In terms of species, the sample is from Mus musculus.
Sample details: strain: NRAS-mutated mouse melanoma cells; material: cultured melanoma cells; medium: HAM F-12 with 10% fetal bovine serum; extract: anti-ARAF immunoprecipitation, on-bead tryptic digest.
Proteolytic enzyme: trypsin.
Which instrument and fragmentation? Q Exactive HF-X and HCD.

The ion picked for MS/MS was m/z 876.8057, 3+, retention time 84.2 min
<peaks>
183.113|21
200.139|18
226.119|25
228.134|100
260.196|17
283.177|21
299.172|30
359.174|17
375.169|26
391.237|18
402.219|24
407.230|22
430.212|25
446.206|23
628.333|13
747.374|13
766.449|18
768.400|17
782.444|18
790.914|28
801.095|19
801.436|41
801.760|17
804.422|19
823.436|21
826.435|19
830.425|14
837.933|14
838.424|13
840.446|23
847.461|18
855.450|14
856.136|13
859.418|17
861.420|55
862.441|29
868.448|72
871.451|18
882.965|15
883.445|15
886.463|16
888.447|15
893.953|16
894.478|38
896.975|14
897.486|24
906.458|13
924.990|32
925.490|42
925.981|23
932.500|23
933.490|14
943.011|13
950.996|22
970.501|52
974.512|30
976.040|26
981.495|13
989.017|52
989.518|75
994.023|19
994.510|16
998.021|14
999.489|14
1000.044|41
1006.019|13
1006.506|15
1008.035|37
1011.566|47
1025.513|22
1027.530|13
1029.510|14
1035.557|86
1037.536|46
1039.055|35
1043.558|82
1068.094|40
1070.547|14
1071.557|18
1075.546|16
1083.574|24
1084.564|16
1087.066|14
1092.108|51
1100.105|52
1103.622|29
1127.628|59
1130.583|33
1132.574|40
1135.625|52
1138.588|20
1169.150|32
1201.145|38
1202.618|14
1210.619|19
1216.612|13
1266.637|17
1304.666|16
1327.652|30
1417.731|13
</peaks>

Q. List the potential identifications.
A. AGVMALANLLQIQRHDDYLVM[Oxidation]LK (very strong, 98%)

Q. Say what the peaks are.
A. 200.14 = a3, 228.13 = b3, 260.20 = y2, 299.17 = int(LAN), 359.17 = b4, 402.22 = a5, 407.23 = y3, 430.21 = b5, 782.44 = y6, 801.10 = y20+++, 801.44 = y20+++ 13C, 823.44 = b9-H2O, 837.93 = y13++, 894.48 = y14++, 897.49 = y7, 976.04 = y16-CH4SO++, 1008.04 = y16++, 1011.57 = y17-CH4SO++, 1043.56 = y17++, 1068.09 = y18-CH4SO++, 1100.11 = y18++, 1103.62 = y19-CH4SO++, 1135.63 = y19++, 1201.15 = y20++